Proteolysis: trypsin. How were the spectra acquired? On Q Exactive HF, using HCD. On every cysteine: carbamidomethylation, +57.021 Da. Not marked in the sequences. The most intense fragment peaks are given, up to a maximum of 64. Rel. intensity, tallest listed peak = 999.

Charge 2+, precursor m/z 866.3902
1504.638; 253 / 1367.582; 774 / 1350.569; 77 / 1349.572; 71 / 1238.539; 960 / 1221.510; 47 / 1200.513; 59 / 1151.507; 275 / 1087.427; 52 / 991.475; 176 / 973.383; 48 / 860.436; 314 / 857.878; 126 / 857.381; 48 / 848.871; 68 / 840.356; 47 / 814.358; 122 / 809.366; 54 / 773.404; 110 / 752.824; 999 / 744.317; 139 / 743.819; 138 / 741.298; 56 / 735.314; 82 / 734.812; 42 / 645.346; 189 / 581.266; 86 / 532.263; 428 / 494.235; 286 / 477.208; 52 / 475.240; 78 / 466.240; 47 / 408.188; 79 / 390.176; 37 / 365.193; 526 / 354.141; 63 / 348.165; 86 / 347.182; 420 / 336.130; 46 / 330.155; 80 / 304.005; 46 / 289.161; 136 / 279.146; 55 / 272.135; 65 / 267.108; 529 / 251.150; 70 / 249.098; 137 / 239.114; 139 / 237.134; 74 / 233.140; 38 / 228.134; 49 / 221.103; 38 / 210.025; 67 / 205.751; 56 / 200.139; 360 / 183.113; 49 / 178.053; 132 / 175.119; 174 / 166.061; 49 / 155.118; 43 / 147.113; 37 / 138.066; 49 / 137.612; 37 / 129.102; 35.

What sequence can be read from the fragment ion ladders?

Precursor (2+) at m/z 866.3902: neutral mass 1730.766 Da.

Starting from water plus a proton (19.018), the y series reads from the C-terminus:
y1 175.119: +156.101 = R
y2 289.161: +114.042 = N
y3 475.240: +186.079 = W
y4 532.263: +57.023 = G
y5 645.346: +113.083 = L/I
y6 773.404: +128.058 = Q
y7 860.436: +87.032 = S
y8 991.475: +131.039 = M
y9 1151.507: +160.032 = C(+57.02)
y10 1238.539: +87.032 = S
y11 1367.582: +129.043 = E
y12 1504.638: +137.056 = H
Spacing between the final y ion and MH+: 227.14 = maybe A + R, or L/I + N, or Q + V; order not shown

From a start of one proton (1.007), the b ions read from the N-terminal end:
b2 228.134: +227.127 = maybe A + R, or L/I + N, or Q + V; order not shown
b3 365.193: +137.059 = H
b4 494.235: +129.042 = E
b5 581.266: +87.031 = S
b6 741.298: +160.032 = C(+57.02)
b? 1087.427: +346.129 = maybe C(+57.02) + W; order not shown
b? 1200.513: +113.086 = L/I

These singly charged ions give only part of the sequence: [227.127]HESCMSQLGWNR. L = Leu or Ile.

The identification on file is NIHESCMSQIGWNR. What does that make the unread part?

NI weighs 227.127, for the gap of 227.127.
Calculated mass 1730.762 Da; observed 1730.766 Da.

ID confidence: 99%
Fragment ions: y1 (175.12), y2 (289.16), y3 (475.24), y4 (532.26), y5 (645.35), y6 (773.40), y7 (860.44), y8 (991.48), y9 (1151.51), y10 (1238.54), y11 (1367.58), y12 (1504.64), y12++ (752.82), y13++ (809.37), b2 (228.13), b3 (365.19), b4 (494.24), b5 (581.27), b6 (741.30), b9 (1087.43), b10 (1200.51), y2-NH3 (272.14), y10-NH3 (1221.51), y11-H2O (1349.57), y12-H2O++ (743.82), y12-NH3++ (744.32), b3-H2O (347.18), b3-NH3 (348.17), b4-NH3 (477.21), a2 (200.14), a4 (466.24), parent-H2O++ (857.38), parent-NH3++ (857.88), internal HE-CO (239.11), internal HE-H2O (249.10), internal IH (251.15), internal HE (267.11), internal HES-H2O (336.13), internal HES (354.14), y11-H2O isotope (1350.57)